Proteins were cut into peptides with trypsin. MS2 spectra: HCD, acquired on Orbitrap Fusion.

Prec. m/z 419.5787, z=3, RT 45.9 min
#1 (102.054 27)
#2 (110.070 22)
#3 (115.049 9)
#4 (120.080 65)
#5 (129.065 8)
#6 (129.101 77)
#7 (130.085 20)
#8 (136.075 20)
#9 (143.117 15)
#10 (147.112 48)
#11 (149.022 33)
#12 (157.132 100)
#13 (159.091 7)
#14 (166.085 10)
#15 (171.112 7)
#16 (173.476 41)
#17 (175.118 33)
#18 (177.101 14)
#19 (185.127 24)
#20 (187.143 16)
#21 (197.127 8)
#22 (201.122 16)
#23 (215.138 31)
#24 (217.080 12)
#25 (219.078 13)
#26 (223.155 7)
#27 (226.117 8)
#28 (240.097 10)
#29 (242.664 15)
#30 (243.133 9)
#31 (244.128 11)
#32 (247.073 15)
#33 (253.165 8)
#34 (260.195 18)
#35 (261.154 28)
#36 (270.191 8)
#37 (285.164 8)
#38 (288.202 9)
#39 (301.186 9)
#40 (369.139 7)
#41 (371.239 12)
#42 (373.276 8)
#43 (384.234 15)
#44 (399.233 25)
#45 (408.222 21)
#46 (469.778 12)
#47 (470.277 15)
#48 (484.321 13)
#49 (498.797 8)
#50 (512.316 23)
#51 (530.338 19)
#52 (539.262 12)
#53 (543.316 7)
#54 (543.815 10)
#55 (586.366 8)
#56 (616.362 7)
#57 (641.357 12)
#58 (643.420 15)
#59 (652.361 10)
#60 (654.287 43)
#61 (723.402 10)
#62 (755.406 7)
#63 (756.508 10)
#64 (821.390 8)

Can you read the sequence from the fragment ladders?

The neutral mass of the precursor (m/z 419.5787, 3+) is 1255.714 Da.

y series from the C-terminal end, starting value H2O + H+ (19.018):
y1 147.112: +128.094 = K
y2 260.195: +113.083 = L/I
y3 373.276: +113.081 = L/I
y5 616.362: +243.086 = a gap that may be D + Q, or E + N, or G + W (this step gives no order)
What is left from the last y ion to MH+: 640.36 = a stretch that the mass alone does not identify

b series | from N-terminus | start H+ (1.007):
b2 270.191: +269.184 = a gap that may be L/I + R (this step gives no order)
b3 399.233: +129.042 = E
b4 512.316: +113.083 = L/I
b5 641.357: +129.041 = E
b6 755.406: +114.049 = N

Given the precursor mass, the b ion at 755.406 and the y ion at 373.276 break bonds that are 129.05 apart: E

Combined: [gap 269.184]ELENELLK. These steps give only the mass of each gap. Leu and Ile weigh the same, so both are written L.

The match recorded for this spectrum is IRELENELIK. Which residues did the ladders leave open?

IR accounts for the 269.184 gap (calc. 269.185).
Peptide mass: 1255.714 Da (calculated).

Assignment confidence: 99%
Peaks accounted for: 147.112 y1, 260.195 y2, 373.276 y3, 187.143 y3^2, 616.362 y5, 270.191 b2, 399.233 b3, 512.316 b4, 641.357 b5, 755.406 b6, 129.101 y1-H2O, 130.085 y1-NH3, 253.165 b2-NH3, 371.239 a3, 484.321 a4, 102.054 imm E